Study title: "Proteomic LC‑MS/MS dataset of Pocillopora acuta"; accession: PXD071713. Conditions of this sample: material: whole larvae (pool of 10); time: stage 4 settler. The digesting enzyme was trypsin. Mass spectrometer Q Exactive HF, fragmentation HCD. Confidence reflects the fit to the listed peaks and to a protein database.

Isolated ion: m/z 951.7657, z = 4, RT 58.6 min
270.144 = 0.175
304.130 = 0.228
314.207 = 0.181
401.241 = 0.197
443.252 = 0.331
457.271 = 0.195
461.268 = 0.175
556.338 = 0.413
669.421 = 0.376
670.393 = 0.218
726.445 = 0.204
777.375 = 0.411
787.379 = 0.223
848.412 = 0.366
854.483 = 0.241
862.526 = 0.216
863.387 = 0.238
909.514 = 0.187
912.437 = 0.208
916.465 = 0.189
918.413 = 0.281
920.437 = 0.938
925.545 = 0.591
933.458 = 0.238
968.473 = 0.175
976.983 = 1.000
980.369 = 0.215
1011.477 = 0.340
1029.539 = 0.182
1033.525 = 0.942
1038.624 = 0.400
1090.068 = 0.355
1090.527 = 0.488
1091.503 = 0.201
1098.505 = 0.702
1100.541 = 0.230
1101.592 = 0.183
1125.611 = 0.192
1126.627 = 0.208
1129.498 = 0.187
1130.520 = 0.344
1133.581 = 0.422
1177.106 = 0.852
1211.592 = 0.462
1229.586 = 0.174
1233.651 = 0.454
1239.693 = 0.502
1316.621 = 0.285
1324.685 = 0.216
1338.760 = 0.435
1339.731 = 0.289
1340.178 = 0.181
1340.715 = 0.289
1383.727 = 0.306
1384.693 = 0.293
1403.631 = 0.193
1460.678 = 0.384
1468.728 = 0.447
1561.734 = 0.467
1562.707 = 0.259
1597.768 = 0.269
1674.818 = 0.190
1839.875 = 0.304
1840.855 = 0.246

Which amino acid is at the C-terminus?
Lysine, symbol K.

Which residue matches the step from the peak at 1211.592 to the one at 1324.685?
A difference of 113.093 is observed; it matches leucine or isoleucine (L/I), residue mass 113.084.

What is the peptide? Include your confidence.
{"VLTEILGQAISGGVISSLLINQEGSLLSYAGSGDKDAK": "very strong, 99%"}

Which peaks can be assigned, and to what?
{"314.207": "b3", "401.241": "internal ISSL", "443.252": "b4", "461.268": "y4", "556.338": "b5", "669.421": "b6", "726.445": "b7", "777.375": "y8", "848.412": "y9", "920.437": "y18²⁺", "925.545": "b9", "968.473": "y19-NH3²⁺", "976.983": "y19²⁺", "1011.477": "y10", "1033.525": "y20²⁺", "1038.624": "b10", "1090.068": "y21²⁺", "1098.505": "y11", "1133.581": "y22²⁺", "1177.106": "y23²⁺", "1211.592": "y12", "1233.651": "y24²⁺", "1239.693": "b13", "1324.685": "y13", "1338.760": "b14", "1340.178": "y27²⁺", "1383.727": "y28²⁺", "1468.728": "y15", "1597.768": "y16", "1839.875": "y18"}

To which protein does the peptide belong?
Roadblock/LAMTOR2 domain-containing protein (pdam_00000506, A0A3M6TYK8, Pocillopora damicornis), residues 6 to 43.

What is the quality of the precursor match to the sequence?
The expected m/z is 951.7624, making the error +3.5 ppm.

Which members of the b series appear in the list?
b3, b4, b5, b6, b7, b9, b10, b13 and b14.